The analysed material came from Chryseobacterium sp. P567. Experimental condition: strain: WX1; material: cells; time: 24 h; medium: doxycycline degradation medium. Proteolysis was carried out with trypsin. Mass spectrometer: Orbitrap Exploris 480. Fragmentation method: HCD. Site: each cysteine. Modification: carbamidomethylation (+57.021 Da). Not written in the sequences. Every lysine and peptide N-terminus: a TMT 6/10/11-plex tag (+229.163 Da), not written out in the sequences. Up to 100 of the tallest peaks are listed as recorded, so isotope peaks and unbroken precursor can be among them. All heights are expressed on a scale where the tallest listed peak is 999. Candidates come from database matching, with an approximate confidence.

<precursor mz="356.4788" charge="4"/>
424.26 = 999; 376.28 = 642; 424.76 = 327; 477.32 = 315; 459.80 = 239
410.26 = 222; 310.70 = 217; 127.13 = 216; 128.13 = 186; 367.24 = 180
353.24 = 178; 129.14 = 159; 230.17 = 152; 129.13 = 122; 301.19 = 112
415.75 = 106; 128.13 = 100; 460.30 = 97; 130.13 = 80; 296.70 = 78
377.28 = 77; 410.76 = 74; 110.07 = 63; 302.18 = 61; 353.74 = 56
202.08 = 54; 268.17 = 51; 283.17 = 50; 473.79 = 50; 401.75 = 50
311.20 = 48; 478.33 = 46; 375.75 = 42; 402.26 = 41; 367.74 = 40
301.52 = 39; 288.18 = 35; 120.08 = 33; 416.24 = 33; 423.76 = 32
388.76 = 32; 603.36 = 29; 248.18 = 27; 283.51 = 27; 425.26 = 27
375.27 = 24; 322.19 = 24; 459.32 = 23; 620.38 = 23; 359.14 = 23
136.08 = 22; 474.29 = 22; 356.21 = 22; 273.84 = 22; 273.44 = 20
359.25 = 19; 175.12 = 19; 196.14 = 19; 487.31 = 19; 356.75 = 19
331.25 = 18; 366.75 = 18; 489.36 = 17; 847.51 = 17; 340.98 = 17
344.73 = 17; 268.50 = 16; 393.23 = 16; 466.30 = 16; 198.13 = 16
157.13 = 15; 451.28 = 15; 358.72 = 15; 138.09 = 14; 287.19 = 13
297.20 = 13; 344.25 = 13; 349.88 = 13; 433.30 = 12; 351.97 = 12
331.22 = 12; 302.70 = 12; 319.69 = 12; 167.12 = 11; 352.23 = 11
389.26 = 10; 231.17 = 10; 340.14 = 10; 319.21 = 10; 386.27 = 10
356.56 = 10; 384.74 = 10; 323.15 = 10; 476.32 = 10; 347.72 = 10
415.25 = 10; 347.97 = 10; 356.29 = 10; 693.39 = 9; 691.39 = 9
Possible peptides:
1. RPHLNVTK	99%
Modified residues: only the fixed ones; Formula: C58[13C]8H113N17[15N]2O15; Calculated monoisotopic mass: 1421.8873 Da; Share of listed intensity explained: 69%; Bonds covered: 6 of 7; Neutral mass: 1421.886 Da; Specificity: one end was not made by the enzyme; Order taken from the database: P2-H3
Annotated peaks: {"376.28": "y1 +K", "477.32": "y2 +T", "402.26": "y5^2 +LNV", "386.27": "b1 +R", "620.38": "b3 +PH", "310.70": "b3^2", "367.24": "b4^2 +L", "847.51": "b5 +N", "424.26": "b5^2", "283.17": "b5^3", "473.79": "b6^2 +V", "349.88": "b7^3 +T", "359.25": "y1-NH3", "459.32": "y2-H2O", "466.30": "b2-NH3", "603.36": "b3-NH3", "302.18": "b3-NH3^2", "358.72": "b4-NH3^2", "415.25": "b5-H2O^2", "415.75": "b5-NH3^2", "351.97": "precursor-H2O^4", "352.23": "precursor-NH3^4", "110.07": "immonium H", "230.17": "intact tag", "127.13": "tag reporter", "128.13": "tag reporter", "128.13": "tag reporter", "129.13": "tag reporter", "129.14": "tag reporter", "130.13": "tag reporter", "231.17": "intact tag+i", "283.51": "b5^3+i", "311.20": "b3^2+i", "367.74": "b4^2+i", "377.28": "y1+i", "416.24": "b5-NH3^2+i", "424.76": "b5^2+i", "425.26": "b5^2+2i", "474.29": "b6^2+i", "478.33": "y2+i"}